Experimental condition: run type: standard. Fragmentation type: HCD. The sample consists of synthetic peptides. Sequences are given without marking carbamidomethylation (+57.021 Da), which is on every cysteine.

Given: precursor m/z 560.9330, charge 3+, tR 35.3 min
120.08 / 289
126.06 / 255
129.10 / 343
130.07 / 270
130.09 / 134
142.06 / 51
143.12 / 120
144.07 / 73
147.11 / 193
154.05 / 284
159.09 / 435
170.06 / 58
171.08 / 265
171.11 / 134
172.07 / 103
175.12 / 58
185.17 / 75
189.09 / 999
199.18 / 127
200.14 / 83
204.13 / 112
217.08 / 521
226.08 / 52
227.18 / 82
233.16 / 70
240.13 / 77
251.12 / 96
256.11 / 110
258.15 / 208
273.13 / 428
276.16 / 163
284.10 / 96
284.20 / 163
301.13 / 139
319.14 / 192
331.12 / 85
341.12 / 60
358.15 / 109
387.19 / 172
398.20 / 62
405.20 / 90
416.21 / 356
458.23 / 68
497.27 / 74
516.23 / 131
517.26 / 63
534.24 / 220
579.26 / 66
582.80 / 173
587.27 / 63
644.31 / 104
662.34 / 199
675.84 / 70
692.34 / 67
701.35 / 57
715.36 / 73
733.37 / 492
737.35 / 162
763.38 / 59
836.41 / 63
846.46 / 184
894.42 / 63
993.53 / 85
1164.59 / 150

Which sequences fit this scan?
SENWGNFIAKEEEK
Posterior probability: 99%
Close rivals: -

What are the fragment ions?
147.11 (y1), 276.16 (y2), 405.20 (y3), 534.24 (y4), 662.34 (y5), 733.37 (y6), 846.46 (y7), 993.53 (y8), 497.27 (y8^2), 1164.59 (y10), 582.80 (y10^2), 675.84 (y11^2), 217.08 (b2), 331.12 (b3), 129.10 (y1-18), 130.09 (y1-17), 258.15 (y2-18), 387.19 (y3-18), 516.23 (y4-18), 715.36 (y6-18), 189.09 (a2), 172.07 (internal GN), 200.14 (internal AK), 273.13 (internal NW-28), 301.13 (internal NW), 319.14 (internal GNF), 358.15 (internal NWG), 458.23 (internal AKEE), 120.08 (immonium F), 159.09 (immonium W)

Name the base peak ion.
What appears at m/z 189.09 is a2, namely the first 2 residues (SE), charge 1+, minus CO.

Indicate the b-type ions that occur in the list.
b2 and b3.